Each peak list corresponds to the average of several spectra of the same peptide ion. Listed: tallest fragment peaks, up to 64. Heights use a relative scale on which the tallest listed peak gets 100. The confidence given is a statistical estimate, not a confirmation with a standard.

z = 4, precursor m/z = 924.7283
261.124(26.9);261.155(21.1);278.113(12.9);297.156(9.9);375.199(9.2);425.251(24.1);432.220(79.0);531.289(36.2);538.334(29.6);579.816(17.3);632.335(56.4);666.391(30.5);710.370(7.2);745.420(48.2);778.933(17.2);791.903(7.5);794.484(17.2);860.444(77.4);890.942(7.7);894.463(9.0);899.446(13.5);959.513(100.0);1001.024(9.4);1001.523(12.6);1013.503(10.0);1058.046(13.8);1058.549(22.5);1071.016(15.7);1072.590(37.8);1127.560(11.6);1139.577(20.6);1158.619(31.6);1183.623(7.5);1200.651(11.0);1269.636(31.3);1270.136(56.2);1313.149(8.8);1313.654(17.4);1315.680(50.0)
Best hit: KGPAAIQKNYSPYYNTIDDLKDQIVDLTVGNNK
Estimated confidence: confident, 99%
PTMs: none; Explained intensity: 92%; Source protein: Keratin, type I cytoskeletal 9 (KRT9, P35527); Protein's organism: Homo sapiens; Stretches of unproven order: K1-A5, N9-Y10, P12-Y13, T16-D19, L20-K21, N32-K33
Assigned peaks:
| m/z | ion |
|---|---|
| 261.12 | internal PY |
| 261.16 | y2 |
| 278.11 | internal NY |
| 297.16 | internal GPAA |
| 375.20 | y3 |
| 425.25 | b5 |
| 432.22 | y4 |
| 531.29 | y5 |
| 538.33 | b6 |
| 579.82 | b11++ |
| 632.34 | y6 |
| 666.39 | b7 |
| 745.42 | y7 |
| 778.93 | y14++ |
| 794.48 | b8 |
| 860.44 | y8 |
| 959.51 | y9 |
| 1001.02 | y18++ |
| 1001.52 | y18++ M+1 |
| 1058.05 | y19++ |
| 1058.55 | y19++ M+1 |
| 1072.59 | y10 |
| 1139.58 | y20++ |
| 1158.62 | b11 |
| 1183.62 | y11-NH3 |
| 1200.65 | y11 |
| 1269.64 | y22++ |
| 1270.14 | y22++ M+1 |
| 1313.15 | y23++ |
| 1313.65 | y23++ M+1 |
| 1315.68 | y12 |

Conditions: Sample origin: Homo sapiens. Precursor fragmentation: HCD.